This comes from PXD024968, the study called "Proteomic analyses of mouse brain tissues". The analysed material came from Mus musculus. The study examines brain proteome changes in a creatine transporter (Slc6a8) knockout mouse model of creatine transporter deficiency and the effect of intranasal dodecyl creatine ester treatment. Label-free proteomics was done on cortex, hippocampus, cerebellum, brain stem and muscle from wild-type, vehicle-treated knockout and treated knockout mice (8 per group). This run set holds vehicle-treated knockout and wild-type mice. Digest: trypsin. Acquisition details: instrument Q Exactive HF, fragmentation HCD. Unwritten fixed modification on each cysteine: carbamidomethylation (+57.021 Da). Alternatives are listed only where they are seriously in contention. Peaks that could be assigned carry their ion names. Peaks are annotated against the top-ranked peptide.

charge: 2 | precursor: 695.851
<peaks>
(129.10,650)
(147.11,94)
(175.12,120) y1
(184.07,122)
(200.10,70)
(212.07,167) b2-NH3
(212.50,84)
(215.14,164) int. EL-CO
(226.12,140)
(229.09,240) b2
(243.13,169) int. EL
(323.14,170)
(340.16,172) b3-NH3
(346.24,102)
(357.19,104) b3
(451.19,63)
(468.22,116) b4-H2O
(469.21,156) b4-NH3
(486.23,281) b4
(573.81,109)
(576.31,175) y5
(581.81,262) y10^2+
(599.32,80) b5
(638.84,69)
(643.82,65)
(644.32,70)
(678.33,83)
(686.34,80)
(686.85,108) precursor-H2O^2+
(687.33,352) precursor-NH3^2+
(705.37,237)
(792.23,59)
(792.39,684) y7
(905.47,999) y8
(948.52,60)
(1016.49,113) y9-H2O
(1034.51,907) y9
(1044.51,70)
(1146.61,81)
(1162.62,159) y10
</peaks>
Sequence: NNKELSESNTVR (secure, 99%)
PTMs: none; Calculated monoisotopic mass: 1389.6848 Da; Explained intensity: 69%; Cleavages seen: 6 of 11; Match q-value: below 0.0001; From protein: Titin (Ttn, A2ASS6); Protein's organism: Mus musculus; Precursor neutral mass: 1389.687 Da